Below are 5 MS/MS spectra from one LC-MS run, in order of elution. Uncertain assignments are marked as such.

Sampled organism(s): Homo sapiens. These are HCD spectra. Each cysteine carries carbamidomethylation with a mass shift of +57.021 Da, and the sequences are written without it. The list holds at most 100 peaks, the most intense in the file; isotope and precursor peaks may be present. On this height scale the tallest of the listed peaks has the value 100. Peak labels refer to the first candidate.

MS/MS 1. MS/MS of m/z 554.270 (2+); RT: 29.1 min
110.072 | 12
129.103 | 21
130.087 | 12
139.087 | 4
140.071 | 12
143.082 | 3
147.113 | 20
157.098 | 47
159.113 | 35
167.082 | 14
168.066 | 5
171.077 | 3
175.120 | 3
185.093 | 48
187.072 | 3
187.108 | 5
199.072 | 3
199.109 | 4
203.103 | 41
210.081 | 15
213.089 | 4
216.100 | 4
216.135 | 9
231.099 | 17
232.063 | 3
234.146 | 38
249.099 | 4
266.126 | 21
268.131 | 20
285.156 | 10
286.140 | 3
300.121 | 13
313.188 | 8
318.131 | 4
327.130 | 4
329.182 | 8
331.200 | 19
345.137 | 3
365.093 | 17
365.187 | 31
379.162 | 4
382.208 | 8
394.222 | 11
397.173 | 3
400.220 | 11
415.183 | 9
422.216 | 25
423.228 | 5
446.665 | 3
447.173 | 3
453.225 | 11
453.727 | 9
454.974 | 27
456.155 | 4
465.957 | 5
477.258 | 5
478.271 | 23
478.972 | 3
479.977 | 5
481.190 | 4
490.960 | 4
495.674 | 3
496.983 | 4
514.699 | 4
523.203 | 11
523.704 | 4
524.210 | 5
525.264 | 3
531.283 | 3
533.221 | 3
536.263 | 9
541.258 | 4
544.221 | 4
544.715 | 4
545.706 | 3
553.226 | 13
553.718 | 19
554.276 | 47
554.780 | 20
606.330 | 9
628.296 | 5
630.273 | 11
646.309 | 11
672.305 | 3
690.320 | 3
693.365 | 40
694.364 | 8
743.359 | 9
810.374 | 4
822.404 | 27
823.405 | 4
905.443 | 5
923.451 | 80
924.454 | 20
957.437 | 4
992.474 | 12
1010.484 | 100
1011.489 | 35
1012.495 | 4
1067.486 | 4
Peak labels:
- 147.113: y1 +K
- 234.146: y2 +S
- 365.187: y3 +M
- 478.271: y4 +L
- 606.330: y5 +Q
- 693.365: y6 +S
- 822.404: y7 +E
- 923.451: y8 +T
- 1010.484: y9 +S
- 185.093: b2 +PS
- 286.140: b3 +T
- 415.183: b4 +E
- 630.273: b6 +SQ
- 743.359: b7 +L
- 129.103: y1-H2O
- 130.087: y1-NH3
- 216.135: y2-H2O
- 905.443: y8-H2O
- 453.225: y8-H2O++
- 992.474: y9-H2O
- 167.082: b2-H2O
- 268.131: b3-H2O
- 397.173: b4-H2O
- 157.098: a2
- 554.276: precursor++
- 203.103: int(TE-CO)
- 213.089: int(TE-H2O)
- 216.100: int(SQ)
- 231.099: int(TE)
- 300.121: int(STE-H2O)
- 318.131: int(STE)
- 329.182: int(SQL)
- 453.727: y8-H2O++ isotope
- 554.780: precursor++ isotope
- 694.364: y6 isotope
- 823.405: y7 isotope
- 924.454: y8 isotope
- 1011.489: y9 isotope
- 1012.495: y9 2nd isotope
ID: PSTESQLMSK, probability 0.90
PTMs: none
Backbone bonds with an ion: 9 of 9
Protein: Beta-adducin (ADD2, P35612)
Neutral mass: 1106.525 Da

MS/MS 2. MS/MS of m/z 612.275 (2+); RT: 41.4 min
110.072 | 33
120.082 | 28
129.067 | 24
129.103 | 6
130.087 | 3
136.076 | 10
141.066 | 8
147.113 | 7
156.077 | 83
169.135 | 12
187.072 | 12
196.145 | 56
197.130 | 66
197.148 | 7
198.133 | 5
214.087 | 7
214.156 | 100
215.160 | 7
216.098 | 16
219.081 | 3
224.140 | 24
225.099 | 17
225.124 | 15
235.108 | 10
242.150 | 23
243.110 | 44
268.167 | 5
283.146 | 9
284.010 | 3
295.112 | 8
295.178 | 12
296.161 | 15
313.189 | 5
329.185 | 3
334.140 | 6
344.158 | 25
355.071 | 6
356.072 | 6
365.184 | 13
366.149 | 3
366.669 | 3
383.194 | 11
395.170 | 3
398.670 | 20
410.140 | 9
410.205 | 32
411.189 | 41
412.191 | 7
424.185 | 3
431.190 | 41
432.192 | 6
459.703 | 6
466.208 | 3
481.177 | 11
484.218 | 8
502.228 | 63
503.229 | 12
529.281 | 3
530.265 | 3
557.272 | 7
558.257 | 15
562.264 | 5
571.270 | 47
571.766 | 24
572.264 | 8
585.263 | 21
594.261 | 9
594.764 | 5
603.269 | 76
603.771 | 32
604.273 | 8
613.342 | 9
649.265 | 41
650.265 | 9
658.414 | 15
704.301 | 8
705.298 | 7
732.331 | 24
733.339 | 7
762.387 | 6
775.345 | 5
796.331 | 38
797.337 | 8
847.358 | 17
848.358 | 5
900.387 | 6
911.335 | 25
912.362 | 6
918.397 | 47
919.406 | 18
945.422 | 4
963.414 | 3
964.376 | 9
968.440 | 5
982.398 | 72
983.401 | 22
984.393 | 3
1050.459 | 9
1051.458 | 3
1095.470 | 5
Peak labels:
- 156.077: y1 +H
- 243.110: y2 +S
- 344.158: y3 +T
- 431.190: y4 +S
- 502.228: y5 +A
- 649.265: y6 +M(ox)
- 796.331: y7 +F
- 398.670: y7++
- 982.398: y9 +AD
- 242.150: b2 +QI
- 313.189: b3 +A
- 225.099: y2-H2O
- 484.218: y5-H2O
- 585.263: y6-CH4SO
- 732.331: y7-CH4SO
- 366.669: y7-CH4SO++
- 847.358: y8-CH4SO
- 918.397: y9-CH4SO
- 224.140: b2-H2O
- 225.124: b2-NH3
- 295.178: b3-H2O
- 296.161: b3-NH3
- 410.205: b4-H2O
- 411.189: b4-NH3
- 557.272: b5-H2O
- 558.257: b5-NH3
- 775.345: b7-H2O
- 1050.459: b10-H2O
- 214.156: a2
- 603.269: precursor-H2O++
- 187.072: int(AD)
- 219.081: int(M(ox)A)
- 295.112: int(FM(ox))
- 334.140: int(ADF)
- 366.149: int(FM(ox)A)
- 410.140: int(DFM(ox))
- 481.177: int(ADFM(ox))
- 110.072: imm(H)
- 120.082: imm(F)
- 215.160: a2 isotope
- 412.191: b4-NH3 isotope
- 432.192: y4 isotope
- 503.229: y5 isotope
- 603.771: precursor-H2O++ isotope
- 604.273: precursor-H2O++ 2nd isotope
- 650.265: y6 isotope
- 733.339: y7-CH4SO isotope
- 797.337: y7 isotope
- 848.358: y8-CH4SO isotope
- 919.406: y9-CH4SO isotope
- 983.401: y9 isotope
- 1051.458: b10-H2O isotope
ID: QIADFM(ox)ASTSH, probability 0.99
PTMs: oxidation on M6
Backbone bonds with an ion: 9 of 10
Protein: Beta-adducin (ADD2, P35612)
Neutral mass: 1222.535 Da

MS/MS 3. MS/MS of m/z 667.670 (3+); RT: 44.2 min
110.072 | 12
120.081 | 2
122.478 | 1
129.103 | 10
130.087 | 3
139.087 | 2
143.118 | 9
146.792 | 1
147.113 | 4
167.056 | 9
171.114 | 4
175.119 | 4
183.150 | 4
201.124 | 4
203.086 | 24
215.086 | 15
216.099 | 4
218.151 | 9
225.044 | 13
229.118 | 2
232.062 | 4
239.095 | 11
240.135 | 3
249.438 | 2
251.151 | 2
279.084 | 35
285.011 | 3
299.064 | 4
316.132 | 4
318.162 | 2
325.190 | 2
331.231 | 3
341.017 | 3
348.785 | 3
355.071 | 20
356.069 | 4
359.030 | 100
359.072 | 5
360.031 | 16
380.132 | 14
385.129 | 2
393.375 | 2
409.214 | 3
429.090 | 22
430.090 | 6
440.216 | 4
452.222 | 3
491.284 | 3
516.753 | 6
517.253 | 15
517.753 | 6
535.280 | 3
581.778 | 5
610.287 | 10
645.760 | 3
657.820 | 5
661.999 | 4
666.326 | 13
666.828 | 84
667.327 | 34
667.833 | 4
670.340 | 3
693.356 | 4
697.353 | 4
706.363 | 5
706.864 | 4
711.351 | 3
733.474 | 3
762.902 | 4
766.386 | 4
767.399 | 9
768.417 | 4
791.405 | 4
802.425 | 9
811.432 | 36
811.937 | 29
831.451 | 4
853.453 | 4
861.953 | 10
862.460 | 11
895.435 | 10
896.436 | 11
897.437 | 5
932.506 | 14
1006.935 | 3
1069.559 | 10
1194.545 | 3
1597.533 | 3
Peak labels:
- 147.113: y1 +K
- 218.151: y2 +A
- 331.231: y3 +L
- 831.451: y8
- 932.506: y9 +T
- 1069.559: y10 +H
- 535.280: y10++
- 706.363: y13++ +NDL
- 762.902: y14++ +I
- 811.432: y15++ +P
- 861.953: y16++ +T
- 279.084: b2 +MM(ox)
- 380.132: b3 +T
- 129.103: y1-H2O
- 130.087: y1-NH3
- 201.124: y2-NH3
- 697.353: y13-H2O++
- 802.425: y15-H2O++
- 853.453: y16-NH3++
- 215.086: b2-CH4SO
- 316.132: b3-CH4SO
- 661.999: precursor-NH3+++
- 325.190: int(PIN)
- 440.216: int(PIND)
- 110.072: imm(H)
- 706.864: y13++ isotope
- 811.937: y15++ isotope
- 862.460: y16++ isotope
ID: MM(ox)TPINDLHTADSLNLAK, probability 0.50; M(ox)MTPINDLHTADSLNLAK, probability 0.45
The fragments leave the site open.
Protein: Beta-adducin (ADD2, P35612)
Neutral mass: 1999.988 Da

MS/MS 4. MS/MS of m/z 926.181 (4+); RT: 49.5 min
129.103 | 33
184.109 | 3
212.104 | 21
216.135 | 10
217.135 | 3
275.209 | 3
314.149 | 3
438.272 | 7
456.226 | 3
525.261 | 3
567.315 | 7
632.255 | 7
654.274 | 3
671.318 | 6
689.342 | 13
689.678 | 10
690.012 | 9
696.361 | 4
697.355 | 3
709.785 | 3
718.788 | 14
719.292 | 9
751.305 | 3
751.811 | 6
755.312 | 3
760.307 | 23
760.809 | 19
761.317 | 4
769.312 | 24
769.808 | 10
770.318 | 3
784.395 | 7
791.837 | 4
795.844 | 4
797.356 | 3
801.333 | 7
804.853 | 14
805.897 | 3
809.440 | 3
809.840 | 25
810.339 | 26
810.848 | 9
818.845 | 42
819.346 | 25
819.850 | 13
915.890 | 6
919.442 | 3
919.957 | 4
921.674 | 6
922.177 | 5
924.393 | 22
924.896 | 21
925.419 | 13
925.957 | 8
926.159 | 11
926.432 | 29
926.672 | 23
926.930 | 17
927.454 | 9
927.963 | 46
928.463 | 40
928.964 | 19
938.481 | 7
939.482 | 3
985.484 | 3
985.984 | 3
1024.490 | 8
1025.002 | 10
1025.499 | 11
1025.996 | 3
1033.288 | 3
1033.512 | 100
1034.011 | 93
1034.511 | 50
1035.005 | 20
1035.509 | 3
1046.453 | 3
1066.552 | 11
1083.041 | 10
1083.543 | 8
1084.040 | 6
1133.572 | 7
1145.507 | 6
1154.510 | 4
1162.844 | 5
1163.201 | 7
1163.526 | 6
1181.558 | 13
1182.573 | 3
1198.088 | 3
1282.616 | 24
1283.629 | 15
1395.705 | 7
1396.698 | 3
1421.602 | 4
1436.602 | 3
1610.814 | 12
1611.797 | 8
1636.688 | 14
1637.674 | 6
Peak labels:
- 275.209: y2 +KK
- 438.272: y3 +Y
- 567.315: y4 +E
- 696.361: y5 +E
- 809.440: y6 +L
- 938.481: y7 +E
- 1066.552: y8 +Q
- 1181.558: y9 +D
- 1282.616: y10 +T
- 1395.705: y11 +L
- 1610.814: y13 +SQ
- 805.897: y13++
- 927.963: y15++ +PF
- 1033.512: y17++ +PN
- 689.342: y17+++
- 1083.041: y18++ +V
- 1133.572: y19++ +T
- 1198.088: y20++ +E
- 1162.844: y30+++
- 216.135: b2 +SK
- 632.255: b6
- 654.274: b12++
- 718.788: b13++ +E
- 769.312: b14++ +T
- 1636.688: b15 +V
- 818.845: b15++
- 924.393: b17++ +PN
- 1046.453: b19++ +PF
- 129.103: y1-H2O
- 525.261: y8-NH3++
- 919.442: y15-NH3++
- 1024.490: y17-H2O++
- 709.785: b13-H2O++
- 760.307: b14-H2O++
- 809.840: b15-H2O++
- 915.890: b17-NH3++
- 921.674: precursor-H2O++++
- 184.109: int(PN-CO)
- 212.104: int(PN)
- 456.226: int(PNPF)
- 671.318: int(PNPFSQ)
- 689.678: y17+++ isotope
- 690.012: y17+++ 2nd isotope
- 719.292: b13++ isotope
- 760.809: b14-H2O++ isotope
- 761.317: b14-H2O++ 2nd isotope
- 769.808: b14++ isotope
- 810.339: b15-H2O++ isotope
- 810.848: b15-H2O++ 2nd isotope
- 819.346: b15++ isotope
- 819.850: b15++ 2nd isotope
- 924.896: b17++ isotope
- 928.463: y15++ isotope
- 928.964: y15++ 2nd isotope
- 939.482: y7 isotope
- 1034.011: y17++ isotope
- 1034.511: y17++ 2nd isotope
- 1035.005: y17++ 3rd isotope
- 1083.543: y18++ isotope
- 1084.040: y18++ 2nd isotope
- 1283.629: y10 isotope
- 1396.698: y11 isotope
ID: SKGDEDTKDDSEETVPNPFSQLTDQELEEYKK, probability 0.99
PTMs: none
Backbone bonds with an ion: 18 of 31
Protein: Beta-adducin (ADD2, P35612)
Neutral mass: 3700.695 Da

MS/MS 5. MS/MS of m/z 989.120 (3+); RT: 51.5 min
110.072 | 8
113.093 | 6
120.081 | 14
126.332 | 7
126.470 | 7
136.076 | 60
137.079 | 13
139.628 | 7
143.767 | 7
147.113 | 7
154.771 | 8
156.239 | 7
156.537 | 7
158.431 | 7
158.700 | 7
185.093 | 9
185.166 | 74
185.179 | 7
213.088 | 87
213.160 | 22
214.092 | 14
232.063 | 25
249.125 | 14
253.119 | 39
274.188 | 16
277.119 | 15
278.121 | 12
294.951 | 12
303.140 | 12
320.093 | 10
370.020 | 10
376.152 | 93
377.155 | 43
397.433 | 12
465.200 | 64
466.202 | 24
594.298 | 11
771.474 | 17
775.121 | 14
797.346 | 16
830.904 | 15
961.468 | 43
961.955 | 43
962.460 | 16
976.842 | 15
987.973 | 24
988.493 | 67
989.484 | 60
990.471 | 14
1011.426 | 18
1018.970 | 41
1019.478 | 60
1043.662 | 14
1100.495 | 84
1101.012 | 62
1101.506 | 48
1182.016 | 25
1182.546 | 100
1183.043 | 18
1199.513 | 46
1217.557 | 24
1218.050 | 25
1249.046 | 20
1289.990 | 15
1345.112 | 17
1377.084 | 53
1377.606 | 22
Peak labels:
- 147.113: y1 +K
- 771.474: y6
- 830.904: y14++
- 961.468: y16++ +FN
- 1018.970: y17++ +D
- 1100.495: y18++ +Y
- 1182.016: y19++ +Y
- 1217.557: y20++ +A
- 1377.084: y23++ +GDM(ox)
- 213.160: b2 +LV
- 185.166: a2
- 320.093: int(GDM(ox))
- 120.081: imm(F)
- 136.076: imm(Y)
- 137.079: imm(Y) isotope
- 1019.478: y17++ isotope
- 1218.050: y20++ isotope
ID: LVGDM(ox)AYYDFNGEMEQEADRINLQK, probability 0.90
PTMs: oxidation on M5
Backbone bonds with an ion: 9 of 24
Protein: Beta-adducin (ADD2, P35612)
Neutral mass: 2964.338 Da